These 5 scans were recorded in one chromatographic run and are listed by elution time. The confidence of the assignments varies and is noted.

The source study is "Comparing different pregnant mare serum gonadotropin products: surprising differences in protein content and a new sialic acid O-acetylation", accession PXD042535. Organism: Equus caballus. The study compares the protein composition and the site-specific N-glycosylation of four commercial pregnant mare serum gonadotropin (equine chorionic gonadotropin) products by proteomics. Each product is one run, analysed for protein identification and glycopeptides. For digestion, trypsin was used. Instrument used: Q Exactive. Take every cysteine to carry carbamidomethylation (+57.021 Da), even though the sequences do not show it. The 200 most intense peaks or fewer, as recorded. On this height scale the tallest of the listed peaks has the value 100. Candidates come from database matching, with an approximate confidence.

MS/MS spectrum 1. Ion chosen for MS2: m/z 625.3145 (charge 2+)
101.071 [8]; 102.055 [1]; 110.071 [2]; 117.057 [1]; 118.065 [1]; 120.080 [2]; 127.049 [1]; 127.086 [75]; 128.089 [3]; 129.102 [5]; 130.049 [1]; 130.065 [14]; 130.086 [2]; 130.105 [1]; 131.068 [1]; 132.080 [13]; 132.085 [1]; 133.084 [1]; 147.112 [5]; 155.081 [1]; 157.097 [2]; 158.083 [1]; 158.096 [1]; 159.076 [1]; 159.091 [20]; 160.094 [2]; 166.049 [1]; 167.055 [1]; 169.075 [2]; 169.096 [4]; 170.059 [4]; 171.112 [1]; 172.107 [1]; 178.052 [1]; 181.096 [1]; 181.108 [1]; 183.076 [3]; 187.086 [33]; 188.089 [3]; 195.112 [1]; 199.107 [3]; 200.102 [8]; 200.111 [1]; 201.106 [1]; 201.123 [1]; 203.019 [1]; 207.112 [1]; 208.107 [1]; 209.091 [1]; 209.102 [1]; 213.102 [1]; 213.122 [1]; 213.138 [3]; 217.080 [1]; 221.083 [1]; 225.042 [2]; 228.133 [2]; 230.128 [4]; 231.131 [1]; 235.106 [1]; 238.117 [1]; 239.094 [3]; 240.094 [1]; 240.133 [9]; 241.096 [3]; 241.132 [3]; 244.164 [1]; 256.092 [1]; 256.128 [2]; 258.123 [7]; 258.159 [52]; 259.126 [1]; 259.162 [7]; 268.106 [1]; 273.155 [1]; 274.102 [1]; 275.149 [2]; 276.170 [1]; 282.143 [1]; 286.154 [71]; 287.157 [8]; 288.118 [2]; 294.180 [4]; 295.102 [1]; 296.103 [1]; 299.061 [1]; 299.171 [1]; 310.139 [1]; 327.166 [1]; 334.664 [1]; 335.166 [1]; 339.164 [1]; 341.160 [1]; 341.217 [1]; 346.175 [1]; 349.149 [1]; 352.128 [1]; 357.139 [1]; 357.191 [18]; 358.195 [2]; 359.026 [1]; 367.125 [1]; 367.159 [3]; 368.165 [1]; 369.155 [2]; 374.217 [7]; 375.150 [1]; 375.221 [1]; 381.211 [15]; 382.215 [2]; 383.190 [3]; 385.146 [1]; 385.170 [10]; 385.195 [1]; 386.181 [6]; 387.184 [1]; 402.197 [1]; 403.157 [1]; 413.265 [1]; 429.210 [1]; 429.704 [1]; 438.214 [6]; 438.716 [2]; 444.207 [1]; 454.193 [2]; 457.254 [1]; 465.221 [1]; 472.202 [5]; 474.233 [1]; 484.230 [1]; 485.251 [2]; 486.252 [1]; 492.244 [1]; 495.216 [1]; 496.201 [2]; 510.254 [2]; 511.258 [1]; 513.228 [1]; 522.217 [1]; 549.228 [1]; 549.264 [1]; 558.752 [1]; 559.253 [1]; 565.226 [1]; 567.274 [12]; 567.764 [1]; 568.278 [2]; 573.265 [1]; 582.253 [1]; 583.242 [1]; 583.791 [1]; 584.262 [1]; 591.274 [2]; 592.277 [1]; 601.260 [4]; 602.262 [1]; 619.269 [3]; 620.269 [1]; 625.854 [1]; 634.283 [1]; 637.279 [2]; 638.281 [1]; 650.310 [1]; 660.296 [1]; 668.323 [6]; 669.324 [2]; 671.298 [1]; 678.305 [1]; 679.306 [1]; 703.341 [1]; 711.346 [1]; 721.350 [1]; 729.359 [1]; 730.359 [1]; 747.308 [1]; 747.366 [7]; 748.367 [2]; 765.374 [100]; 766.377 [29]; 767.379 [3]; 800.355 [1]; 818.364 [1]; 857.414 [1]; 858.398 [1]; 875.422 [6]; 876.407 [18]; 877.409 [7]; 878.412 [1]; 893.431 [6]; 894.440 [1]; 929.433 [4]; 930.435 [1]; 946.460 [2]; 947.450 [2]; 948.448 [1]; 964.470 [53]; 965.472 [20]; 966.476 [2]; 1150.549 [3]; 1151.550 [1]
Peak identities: 147.112 -> y1 +K, 294.180 -> y2 +F, 381.211 -> y3 +S, 510.254 -> y4 +E, 567.274 -> y5 +G, 668.323 -> y6 +T, 334.664 -> y6++, 765.374 -> y7 +P, 383.190 -> y7++, 893.431 -> y8 +Q, 964.470 -> y9 +A, 1150.549 -> y10 +W, 286.154 -> b2 +VW, 357.191 -> b3 +A, 485.251 -> b4 +Q, 129.102 -> y1-H2O, 130.086 -> y1-NH3, 276.170 -> y2-H2O, 492.244 -> y4-H2O, 549.264 -> y5-H2O, 650.310 -> y6-H2O, 747.366 -> y7-H2O, 875.422 -> y8-H2O, 876.407 -> y8-NH3, 438.214 -> y8-H2O++, 946.460 -> y9-H2O, 947.450 -> y9-NH3, 258.159 -> a2, 457.254 -> a4, 159.076 -> internal-TG, 171.112 -> internal-PT-CO, 172.107 -> internal-AQ-CO, 181.096 -> internal-PT-H2O, 199.107 -> internal-PT, 200.102 -> internal-AQ, 207.112 -> internal-SF-CO, 217.080 -> internal-ES, 230.128 -> internal-WA-CO, 235.106 -> internal-SF, 238.117 -> internal-PTG-H2O, 256.092 -> internal-GES-H2O, 256.128 -> internal-PTG, 258.123 -> internal-WA, 274.102 -> internal-GES, 288.118 -> internal-TGE, 327.166 -> internal-QPT, 375.150 -> internal-TGES, 385.170 -> internal-PTGE, 386.181 -> internal-WAQ, 472.202 -> internal-PTGES, 619.269 -> internal-PTGESF, 101.071 -> imm(Q), 102.055 -> imm(E), 120.080 -> imm(F), 159.091 -> imm(W), 160.094 -> imm(W) iso1, 200.111 -> internal-PT iso1, 201.106 -> internal-AQ iso1, 231.131 -> internal-WA-CO iso1, 259.126 -> internal-WA iso1, 259.162 -> a2 iso1, 287.157 -> b2 iso1, 358.195 -> b3 iso1, 382.215 -> y3 iso1, 387.184 -> internal-WAQ iso1, 438.716 -> y8-H2O++ iso1, 486.252 -> b4 iso1, 511.258 -> y4 iso1, 568.278 -> y5 iso1, 620.269 -> internal-PTGESF iso1, 669.324 -> y6 iso1, 748.367 -> y7-H2O iso1, 766.377 -> y7 iso1, 767.379 -> y7 iso2, 877.409 -> y8-NH3 iso1, 878.412 -> y8-NH3 iso2, 894.440 -> y8 iso1, 948.448 -> y9-NH3 iso1, 965.472 -> y9 iso1, 966.476 -> y9 iso2, 1151.550 -> y10 iso1
Peptide: VWAQPTGESFK 99%
Modifications: none
Chemical formula: C58H84N14O17
Calculated mass: 1248.6139 Da
Precursor error: +0.4 ppm
Intensity explained: 69%
Peptide ends: one end was not made by the enzyme

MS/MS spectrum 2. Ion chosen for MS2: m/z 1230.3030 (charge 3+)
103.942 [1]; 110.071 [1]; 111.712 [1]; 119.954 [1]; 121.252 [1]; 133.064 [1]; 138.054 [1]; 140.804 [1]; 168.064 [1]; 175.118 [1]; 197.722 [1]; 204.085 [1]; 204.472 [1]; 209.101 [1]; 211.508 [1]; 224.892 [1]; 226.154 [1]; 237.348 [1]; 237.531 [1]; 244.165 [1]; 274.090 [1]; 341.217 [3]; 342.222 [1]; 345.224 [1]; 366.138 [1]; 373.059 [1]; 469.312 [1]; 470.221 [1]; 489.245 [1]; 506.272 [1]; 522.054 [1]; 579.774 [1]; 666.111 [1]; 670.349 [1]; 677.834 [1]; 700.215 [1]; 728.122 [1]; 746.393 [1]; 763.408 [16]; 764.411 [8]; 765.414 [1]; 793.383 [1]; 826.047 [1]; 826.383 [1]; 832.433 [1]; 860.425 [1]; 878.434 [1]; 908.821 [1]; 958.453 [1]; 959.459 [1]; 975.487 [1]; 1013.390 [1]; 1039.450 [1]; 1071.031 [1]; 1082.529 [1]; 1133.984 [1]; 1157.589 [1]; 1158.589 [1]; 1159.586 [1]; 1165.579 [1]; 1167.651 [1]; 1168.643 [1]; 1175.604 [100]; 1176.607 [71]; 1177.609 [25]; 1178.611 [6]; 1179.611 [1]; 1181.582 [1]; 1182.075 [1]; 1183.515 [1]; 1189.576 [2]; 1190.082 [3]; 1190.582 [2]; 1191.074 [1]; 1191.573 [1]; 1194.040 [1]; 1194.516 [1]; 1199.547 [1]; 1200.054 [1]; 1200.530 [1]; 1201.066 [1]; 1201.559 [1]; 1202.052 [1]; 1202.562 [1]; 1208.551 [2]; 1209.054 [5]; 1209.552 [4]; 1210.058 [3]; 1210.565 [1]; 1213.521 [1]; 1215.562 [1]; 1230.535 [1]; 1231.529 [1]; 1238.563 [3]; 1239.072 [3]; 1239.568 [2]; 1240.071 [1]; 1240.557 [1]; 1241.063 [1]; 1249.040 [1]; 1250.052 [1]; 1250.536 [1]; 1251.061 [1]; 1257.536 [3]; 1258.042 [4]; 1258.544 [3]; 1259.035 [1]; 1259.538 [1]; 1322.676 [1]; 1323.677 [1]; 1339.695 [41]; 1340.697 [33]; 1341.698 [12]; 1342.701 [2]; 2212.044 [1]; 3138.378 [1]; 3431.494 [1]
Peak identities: 1175.604 -> y22++, 1339.695 -> b11, 670.349 -> b11++, 1322.676 -> b11-NH3, 110.071 -> imm(H), 1323.677 -> b11-NH3 iso1, 1340.697 -> b11 iso1, 1341.698 -> b11 iso2, 1342.701 -> b11 iso3
Peptide: MEHQEVVFLLLLFLKSGHGDILDDYVTTQGASL 60%

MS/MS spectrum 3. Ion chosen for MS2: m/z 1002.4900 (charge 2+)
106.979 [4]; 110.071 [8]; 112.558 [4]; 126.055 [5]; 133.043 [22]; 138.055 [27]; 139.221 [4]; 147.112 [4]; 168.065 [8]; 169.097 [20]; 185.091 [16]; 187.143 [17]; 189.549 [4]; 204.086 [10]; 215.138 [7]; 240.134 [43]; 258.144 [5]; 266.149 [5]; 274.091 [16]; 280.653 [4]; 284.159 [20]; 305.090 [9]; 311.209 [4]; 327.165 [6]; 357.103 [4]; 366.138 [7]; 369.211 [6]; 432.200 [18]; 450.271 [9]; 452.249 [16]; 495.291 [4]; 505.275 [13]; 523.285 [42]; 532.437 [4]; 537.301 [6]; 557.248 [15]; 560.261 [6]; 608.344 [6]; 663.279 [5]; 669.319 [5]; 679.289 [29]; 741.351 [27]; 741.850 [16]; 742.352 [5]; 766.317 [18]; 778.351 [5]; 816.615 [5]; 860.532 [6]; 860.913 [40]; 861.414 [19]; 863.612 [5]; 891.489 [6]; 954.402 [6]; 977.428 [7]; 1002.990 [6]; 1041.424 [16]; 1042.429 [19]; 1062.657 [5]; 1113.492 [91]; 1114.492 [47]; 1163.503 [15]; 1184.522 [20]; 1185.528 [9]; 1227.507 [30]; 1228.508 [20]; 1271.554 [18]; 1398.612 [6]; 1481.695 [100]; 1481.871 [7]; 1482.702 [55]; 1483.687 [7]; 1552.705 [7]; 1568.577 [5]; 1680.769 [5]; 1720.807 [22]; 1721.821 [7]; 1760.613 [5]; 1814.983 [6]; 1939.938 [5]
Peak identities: 432.200 -> y3 +PCR, 560.261 -> y4 +Q, 1113.492 -> y10, 557.248 -> y10++, 1184.522 -> y11 +A, 1271.554 -> y12 +S, 1481.695 -> y14 +PL, 741.351 -> y14++, 1720.807 -> y17 +PAA, 860.913 -> y17++, 185.091 -> b2 +SP, 284.159 -> b3 +V, 452.249 -> b5 +PA, 523.285 -> b6 +A, 891.489 -> b10, 266.149 -> b3-H2O, 505.275 -> b6-H2O, 495.291 -> a6, 169.097 -> internal-PA, 240.134 -> internal-PAA, 369.211 -> internal-APLS, 450.271 -> internal-PAAPL, 537.301 -> internal-PAAPLS, 133.043 -> imm(C(cam)), 741.850 -> y14++ iso1, 742.352 -> y14++ iso2, 861.414 -> y17++ iso1, 1114.492 -> y10 iso1, 1185.528 -> y11 iso1, 1482.702 -> y14 iso1, 1721.821 -> y17 iso1
Peptide: SPVPAAPLSAPGPCAAQPCR 90%
Modifications: only the fixed ones
Chemical formula: C85H138N26O26S2
Calculated mass: 2002.9717 Da
Precursor error: -3.1 ppm
Intensity explained: 64%
Peptide ends: one end was not made by the enzyme

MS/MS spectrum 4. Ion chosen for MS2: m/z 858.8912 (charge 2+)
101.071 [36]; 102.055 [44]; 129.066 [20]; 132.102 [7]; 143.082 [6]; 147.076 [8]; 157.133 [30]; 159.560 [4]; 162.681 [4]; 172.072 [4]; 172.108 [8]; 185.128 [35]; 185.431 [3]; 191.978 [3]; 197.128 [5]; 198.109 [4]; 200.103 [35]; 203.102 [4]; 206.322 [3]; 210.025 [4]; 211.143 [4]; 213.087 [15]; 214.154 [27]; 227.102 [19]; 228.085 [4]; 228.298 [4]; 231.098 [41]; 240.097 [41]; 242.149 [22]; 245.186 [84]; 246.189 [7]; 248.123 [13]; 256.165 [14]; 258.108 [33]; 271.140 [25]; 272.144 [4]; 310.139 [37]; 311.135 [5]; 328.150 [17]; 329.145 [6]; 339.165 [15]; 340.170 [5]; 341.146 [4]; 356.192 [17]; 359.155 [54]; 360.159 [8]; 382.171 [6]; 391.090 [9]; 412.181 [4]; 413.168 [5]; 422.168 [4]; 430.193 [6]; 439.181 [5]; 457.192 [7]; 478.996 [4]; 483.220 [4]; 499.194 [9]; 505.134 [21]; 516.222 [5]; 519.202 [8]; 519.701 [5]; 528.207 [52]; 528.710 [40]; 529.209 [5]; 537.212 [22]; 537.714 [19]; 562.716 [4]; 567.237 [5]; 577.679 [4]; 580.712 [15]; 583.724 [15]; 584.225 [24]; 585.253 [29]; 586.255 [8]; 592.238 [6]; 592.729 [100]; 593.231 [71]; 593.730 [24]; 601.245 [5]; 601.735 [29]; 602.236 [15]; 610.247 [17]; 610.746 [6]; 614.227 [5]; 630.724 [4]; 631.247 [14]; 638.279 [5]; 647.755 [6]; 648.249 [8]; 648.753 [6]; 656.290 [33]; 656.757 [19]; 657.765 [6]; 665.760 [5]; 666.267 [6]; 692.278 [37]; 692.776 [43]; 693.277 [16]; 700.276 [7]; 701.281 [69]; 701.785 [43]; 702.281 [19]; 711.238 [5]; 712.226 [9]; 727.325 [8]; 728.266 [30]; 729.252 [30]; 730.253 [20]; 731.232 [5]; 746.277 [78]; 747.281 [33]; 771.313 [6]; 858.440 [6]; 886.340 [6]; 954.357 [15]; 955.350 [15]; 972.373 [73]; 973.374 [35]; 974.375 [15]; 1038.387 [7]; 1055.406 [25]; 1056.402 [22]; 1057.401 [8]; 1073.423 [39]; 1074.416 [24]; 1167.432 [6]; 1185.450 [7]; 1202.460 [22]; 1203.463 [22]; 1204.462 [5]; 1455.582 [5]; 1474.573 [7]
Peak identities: 132.102 -> y1 +L, 245.186 -> y2 +L, 242.149 -> b2 +QL, 356.192 -> b3 +N, 516.222 -> b4 +C, 631.247 -> b5 +D, 746.277 -> b6 +D, 972.373 -> b8 +PE, 1073.423 -> b9 +T, 1202.460 -> b10 +E, 339.165 -> b3-NH3, 499.194 -> b4-NH3, 614.227 -> b5-NH3, 728.266 -> b6-H2O, 729.252 -> b6-NH3, 954.357 -> b8-H2O, 1055.406 -> b9-H2O, 101.071 -> a1, 214.154 -> a2, 256.165 -> internal-AAL, 271.140 -> internal-QAA, 310.139 -> internal-PET-H2O, 311.135 -> internal-EQA-H2O, 328.150 -> internal-PET, 329.145 -> internal-EQA, 341.146 -> internal-TEQ-H2O, 359.155 -> internal-TEQ, 391.090 -> internal-CDD, 430.193 -> internal-TEQA, 457.192 -> internal-PETE, 505.134 -> internal-NCDD, 585.253 -> internal-PETEQ, 656.290 -> internal-PETEQA, 102.055 -> imm(E), 246.189 -> y2 iso1, 272.144 -> internal-QAA iso1, 340.170 -> b3-NH3 iso1, 360.159 -> internal-TEQ iso1, 586.255 -> internal-PETEQ iso1, 730.253 -> b6-NH3 iso1, 747.281 -> b6 iso1, 973.374 -> b8 iso1, 974.375 -> b8 iso2, 1056.402 -> b9-H2O iso1, 1057.401 -> b9-H2O iso2, 1203.463 -> b10 iso1, 1204.462 -> b10 iso2
Peptide: QLNCDDPETEQAALL 99%
Modifications: only the fixed ones
Chemical formula: C70H113N19O29S
Calculated mass: 1715.7672 Da
Precursor error: +0.4 ppm
Intensity explained: 45%
Peptide ends: one end was not made by the enzyme

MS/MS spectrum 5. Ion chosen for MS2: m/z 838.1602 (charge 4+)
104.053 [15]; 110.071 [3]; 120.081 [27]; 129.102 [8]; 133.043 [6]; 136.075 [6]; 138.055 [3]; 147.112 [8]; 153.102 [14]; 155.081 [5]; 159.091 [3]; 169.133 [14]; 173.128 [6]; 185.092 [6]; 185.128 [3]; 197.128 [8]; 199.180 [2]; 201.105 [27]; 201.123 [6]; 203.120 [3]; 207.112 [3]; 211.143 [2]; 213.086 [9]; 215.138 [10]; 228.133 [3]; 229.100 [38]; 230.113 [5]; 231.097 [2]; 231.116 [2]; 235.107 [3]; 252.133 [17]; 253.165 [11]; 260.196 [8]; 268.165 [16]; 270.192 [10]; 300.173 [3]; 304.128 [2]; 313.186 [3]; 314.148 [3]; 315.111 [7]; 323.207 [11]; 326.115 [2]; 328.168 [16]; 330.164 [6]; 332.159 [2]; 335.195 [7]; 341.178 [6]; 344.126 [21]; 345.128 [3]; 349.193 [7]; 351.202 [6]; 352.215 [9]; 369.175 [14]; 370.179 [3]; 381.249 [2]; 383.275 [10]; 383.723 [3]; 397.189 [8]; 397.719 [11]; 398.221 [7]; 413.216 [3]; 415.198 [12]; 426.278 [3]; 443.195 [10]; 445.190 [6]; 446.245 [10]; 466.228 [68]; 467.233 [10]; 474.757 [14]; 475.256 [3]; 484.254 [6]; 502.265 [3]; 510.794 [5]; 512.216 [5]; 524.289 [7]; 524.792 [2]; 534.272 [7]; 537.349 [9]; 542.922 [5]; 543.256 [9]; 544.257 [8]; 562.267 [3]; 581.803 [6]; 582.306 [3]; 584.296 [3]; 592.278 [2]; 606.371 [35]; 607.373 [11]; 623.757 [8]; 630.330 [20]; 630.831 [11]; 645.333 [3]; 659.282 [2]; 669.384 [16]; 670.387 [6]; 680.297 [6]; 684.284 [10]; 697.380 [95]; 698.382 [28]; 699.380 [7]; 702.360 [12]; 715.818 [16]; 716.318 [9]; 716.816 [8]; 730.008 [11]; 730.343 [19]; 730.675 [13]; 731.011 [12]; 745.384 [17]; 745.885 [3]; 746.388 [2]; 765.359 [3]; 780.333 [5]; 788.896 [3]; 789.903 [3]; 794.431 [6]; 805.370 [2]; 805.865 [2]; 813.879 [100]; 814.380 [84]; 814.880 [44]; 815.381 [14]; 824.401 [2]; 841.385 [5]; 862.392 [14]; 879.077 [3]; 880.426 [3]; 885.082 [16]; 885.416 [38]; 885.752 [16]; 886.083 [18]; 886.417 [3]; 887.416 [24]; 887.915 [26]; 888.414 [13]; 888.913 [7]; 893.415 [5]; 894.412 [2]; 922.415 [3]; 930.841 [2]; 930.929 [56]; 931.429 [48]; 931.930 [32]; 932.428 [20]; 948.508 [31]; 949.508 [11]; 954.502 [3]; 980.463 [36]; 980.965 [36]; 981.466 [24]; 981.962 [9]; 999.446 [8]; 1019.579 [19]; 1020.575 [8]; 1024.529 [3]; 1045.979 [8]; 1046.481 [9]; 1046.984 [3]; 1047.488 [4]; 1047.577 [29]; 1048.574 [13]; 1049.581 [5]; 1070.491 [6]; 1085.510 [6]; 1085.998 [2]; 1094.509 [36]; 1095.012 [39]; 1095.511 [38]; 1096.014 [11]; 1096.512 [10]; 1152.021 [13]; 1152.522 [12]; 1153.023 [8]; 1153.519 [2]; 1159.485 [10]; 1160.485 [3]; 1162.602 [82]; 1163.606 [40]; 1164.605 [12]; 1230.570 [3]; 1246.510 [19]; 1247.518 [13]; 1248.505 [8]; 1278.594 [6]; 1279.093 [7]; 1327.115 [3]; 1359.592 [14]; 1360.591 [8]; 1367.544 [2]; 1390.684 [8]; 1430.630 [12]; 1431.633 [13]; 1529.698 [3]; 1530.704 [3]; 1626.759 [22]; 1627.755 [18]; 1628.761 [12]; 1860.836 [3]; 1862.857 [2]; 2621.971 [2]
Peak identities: 147.112 -> y1 +K, 260.196 -> y2 +I, 645.333 -> y5 +PCQ, 702.360 -> y6 +G, 862.392 -> y7 +C, 999.446 -> y8 +H, 1159.485 -> y9 +C, 1246.510 -> y10 +S, 623.757 -> y10++, 1359.592 -> y11 +L, 680.297 -> y11++, 1430.630 -> y12 +A, 715.818 -> y12++, 1529.698 -> y13 +V, 765.359 -> y13++, 1626.759 -> y14 +P, 813.879 -> y14++, 542.922 -> y14+++, 887.416 -> y15++ +F, 1860.836 -> y16 +S, 930.929 -> y16++, 980.463 -> y17++ +V, 1045.979 -> y18++ +M, 1094.509 -> y19++ +P, 730.008 -> y19+++, 1152.021 -> y20++ +D, 1278.594 -> y23++ +PGV, 1327.115 -> y24++ +P, 885.082 -> y24+++, 270.192 -> b2 +IR, 383.275 -> b3 +L, 537.349 -> b5 +PG, 697.380 -> b6 +C, 349.193 -> b6++, 794.431 -> b7 +P, 397.719 -> b7++, 446.245 -> b8++ +P, 948.508 -> b9 +G, 474.757 -> b9++, 1047.577 -> b10 +V, 524.289 -> b10++, 1162.602 -> b11 +D, 581.803 -> b11++, 630.330 -> b12++ +P, 1390.684 -> b13 +M, 745.384 -> b14++ +V, 788.896 -> b15++ +S, 129.102 -> y1-H2O, 805.370 -> y14-NH3++, 922.415 -> y16-NH3++, 1085.510 -> y19-H2O++, 1085.998 -> y19-NH3++, 253.165 -> b2-NH3, 669.384 -> a6, 1019.579 -> a10, 155.081 -> internal-PG, 169.133 -> internal-PV-CO, 173.128 -> internal-LS-CO, 185.092 -> internal-DP-CO, 185.128 -> internal-AL, 197.128 -> internal-PV, 201.105 -> internal-PM-CO, 201.123 -> internal-LS, 203.120 -> internal-MV-CO, 207.112 -> internal-SF-CO, 211.143 -> internal-LP, 213.086 -> internal-DP, 229.100 -> internal-PM, 231.116 -> internal-MV, 235.107 -> internal-SF, 252.133 -> internal-PPG, 268.165 -> internal-LPG, 314.148 -> internal-SFP-H2O, 315.111 -> internal-PGC, 328.168 -> internal-PMV, 332.159 -> internal-SFP, 344.126 -> internal-DPM, 351.202 -> internal-PPGV, 369.175 -> internal-PGVD, 381.249 -> internal-PVAL, 415.198 -> internal-PMVS, 443.195 -> internal-VDPM, 466.228 -> internal-PPGVD, 562.267 -> internal-PMVSF, 104.053 -> imm(M), 110.071 -> imm(H), 120.081 -> imm(F), 133.043 -> imm(C(cam)), 345.128 -> internal-DPM iso1, 370.179 -> internal-PGVD iso1, 398.221 -> b7++ iso1, 467.233 -> internal-PPGVD iso1, 475.256 -> b9++ iso1, 524.792 -> b10++ iso1, 543.256 -> y14+++ iso1, 582.306 -> b11++ iso1, 630.831 -> b12++ iso1, 670.387 -> a6 iso1, 698.382 -> b6 iso1, 699.380 -> b6 iso2, 716.318 -> y12++ iso1, 716.816 -> y12++ iso2, 730.343 -> y19+++ iso1, 730.675 -> y19+++ iso2, 731.011 -> y19+++ iso3, 745.885 -> b14++ iso1, 746.388 -> b14++ iso2, 805.865 -> y14-NH3++ iso1, 814.380 -> y14++ iso1, 814.880 -> y14++ iso2, 815.381 -> y14++ iso3, 885.416 -> y24+++ iso1, 885.752 -> y24+++ iso2, 886.083 -> y24+++ iso3, 887.915 -> y15++ iso1, 888.414 -> y15++ iso2, 888.913 -> y15++ iso3, 931.429 -> y16++ iso1, 931.930 -> y16++ iso2, 932.428 -> y16++ iso3, 949.508 -> b9 iso1, 980.965 -> y17++ iso1, 981.466 -> y17++ iso2, 981.962 -> y17++ iso3, 1020.575 -> a10 iso1, 1046.481 -> y18++ iso1, 1046.984 -> y18++ iso2, 1047.488 -> y18++ iso3, 1048.574 -> b10 iso1, 1049.581 -> b10 iso2, 1095.012 -> y19++ iso1, 1095.511 -> y19++ iso2, 1096.014 -> y19++ iso3, 1152.522 -> y20++ iso1, 1153.023 -> y20++ iso2, 1153.519 -> y20++ iso3, 1160.485 -> y9 iso1, 1163.606 -> b11 iso1, 1164.605 -> b11 iso2, 1247.518 -> y10 iso1, 1279.093 -> y23++ iso1, 1360.591 -> y11 iso1, 1431.633 -> y12 iso1, 1530.704 -> y13 iso1, 1627.755 -> y14 iso1, 1628.761 -> y14 iso2
Peptide: IRLPGCPPGVDPMVSFPVALSCHCGPCQIK 99%
Modifications: only the fixed ones
Chemical formula: C145H233N41O40S5
Calculated mass: 3348.6062 Da
Precursor error: +1.6 ppm
Intensity explained: 88%
Peptide ends: one end was not made by the enzyme